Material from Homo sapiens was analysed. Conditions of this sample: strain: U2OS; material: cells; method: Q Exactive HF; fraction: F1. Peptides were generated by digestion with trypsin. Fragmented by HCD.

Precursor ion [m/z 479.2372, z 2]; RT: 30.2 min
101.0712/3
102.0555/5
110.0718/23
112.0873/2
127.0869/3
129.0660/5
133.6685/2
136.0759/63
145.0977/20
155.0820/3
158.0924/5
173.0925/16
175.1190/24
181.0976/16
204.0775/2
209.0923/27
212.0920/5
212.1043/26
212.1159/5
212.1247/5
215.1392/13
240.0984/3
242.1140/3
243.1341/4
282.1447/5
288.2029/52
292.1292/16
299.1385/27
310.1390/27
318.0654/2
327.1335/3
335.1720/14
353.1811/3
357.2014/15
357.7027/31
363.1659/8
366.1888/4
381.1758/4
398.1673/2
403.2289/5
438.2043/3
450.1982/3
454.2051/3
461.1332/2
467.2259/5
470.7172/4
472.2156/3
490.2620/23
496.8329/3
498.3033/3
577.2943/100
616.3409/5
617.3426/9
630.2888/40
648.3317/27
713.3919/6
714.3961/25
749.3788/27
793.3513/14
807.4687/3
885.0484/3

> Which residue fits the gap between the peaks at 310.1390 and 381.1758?
Observed difference: 71.0368. Matching residue: alanine (A). Residue mass: 71.0371.

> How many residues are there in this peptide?
Residues: 9.

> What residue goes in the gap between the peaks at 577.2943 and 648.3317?
The gap is 71.0374, which matches alanine (A), residue mass 71.0371.

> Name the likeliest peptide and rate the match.
(-17.03)-QPTASSDLR
Confidence: 99%
Not ruled out: none in contention

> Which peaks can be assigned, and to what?
y5 at 577.2943; y2 at 288.2029; y7 at 749.3788; y6 at 648.3317; b2 at 209.0923; b3 at 310.1390; y1 at 175.1190; y4 at 490.2620; internal TA-CO at 145.0977; b3-H2O at 292.1292; internal TA at 173.0925; a2 at 181.0976; b4-H2O at 363.1659; a3 at 282.1447; y3 at 403.2289; y1-NH3 at 158.0924; b4 at 381.1758; y7-H2O++ at 366.1888; p-NH3++ at 470.7172; b5-H2O at 450.1982; a4 at 353.1811; immonium Q at 101.0712; internal TA-H2O at 155.0820; immonium R-NH3 at 112.0873